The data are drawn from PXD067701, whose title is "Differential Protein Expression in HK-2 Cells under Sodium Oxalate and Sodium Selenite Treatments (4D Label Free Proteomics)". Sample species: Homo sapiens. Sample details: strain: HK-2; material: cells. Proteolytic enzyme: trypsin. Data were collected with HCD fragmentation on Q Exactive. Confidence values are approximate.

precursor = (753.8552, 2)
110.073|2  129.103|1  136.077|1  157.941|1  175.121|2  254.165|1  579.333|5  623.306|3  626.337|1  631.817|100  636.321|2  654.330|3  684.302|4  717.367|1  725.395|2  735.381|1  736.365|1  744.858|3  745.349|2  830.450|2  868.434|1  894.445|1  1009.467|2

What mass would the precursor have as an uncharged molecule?
It comes to 1505.696 Da, via (m/z − 1.00728) × 2.

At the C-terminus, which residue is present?
The residue is arginine (R).

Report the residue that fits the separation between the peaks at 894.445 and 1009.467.
Taking the difference yields 115.022, in agreement with aspartate (D), residue mass 115.027.

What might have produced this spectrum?
EDPRDAEDAIYGR
Assignment confidence: 0.99

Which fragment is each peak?
136.077  imm Y
175.121  y1+
254.165  int PR
579.333  y5+
623.306  y11-NH3++
631.817  y11++
684.302  b6+
894.445  y8+
1009.467  y9+